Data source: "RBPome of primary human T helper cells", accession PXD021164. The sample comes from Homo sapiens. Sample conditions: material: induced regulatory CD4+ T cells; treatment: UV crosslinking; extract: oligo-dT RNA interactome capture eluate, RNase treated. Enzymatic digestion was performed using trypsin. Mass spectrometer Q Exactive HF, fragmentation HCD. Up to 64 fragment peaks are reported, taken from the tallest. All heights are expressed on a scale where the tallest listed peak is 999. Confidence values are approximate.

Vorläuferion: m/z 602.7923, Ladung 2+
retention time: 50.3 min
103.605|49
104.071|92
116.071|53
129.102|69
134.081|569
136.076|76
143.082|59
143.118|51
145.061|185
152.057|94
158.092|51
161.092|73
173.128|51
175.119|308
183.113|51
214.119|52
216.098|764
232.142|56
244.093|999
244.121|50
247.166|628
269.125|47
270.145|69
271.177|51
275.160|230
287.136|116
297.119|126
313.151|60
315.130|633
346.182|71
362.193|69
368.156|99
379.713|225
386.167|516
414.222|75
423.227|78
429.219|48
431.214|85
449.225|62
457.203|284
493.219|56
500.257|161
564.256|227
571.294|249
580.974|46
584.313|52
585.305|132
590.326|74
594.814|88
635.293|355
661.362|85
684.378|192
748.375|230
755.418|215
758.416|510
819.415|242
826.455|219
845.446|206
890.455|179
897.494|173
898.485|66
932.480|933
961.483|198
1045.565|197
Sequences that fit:
* (+57.02)-DAAAALAAM(+15.99)NGR [50%]
* D(+57.02)AAAALAAM(+15.99)NGR [20%]
* something unlisted [30%]
Annotated peaks (first sequence): internal-AA at 143.082 | a1 at 145.061 | y1-NH3 at 158.092 | y1 at 175.119 | internal-AAA at 214.119 | a2 at 216.098 | y2 at 232.142 | b2 at 244.093 | a3 at 287.136 | b3-H2O at 297.119 | b3 at 315.130 | y3 at 346.182 | b4-H2O at 368.156 | b4 at 386.167 | y4-CH4SO at 429.219 | b5 at 457.203 | y4 at 493.219 | y5-CH4SO at 500.257 | y5 at 564.256 | y6-CH4SO at 571.294 | y6 at 635.293 | y7-CH4SO at 684.378 | y7 at 748.375 | y8-CH4SO at 755.418 | y8 at 819.415 | y9-CH4SO at 826.455 | y9 at 890.455 | y10-CH4SO at 897.494 | y10 at 961.483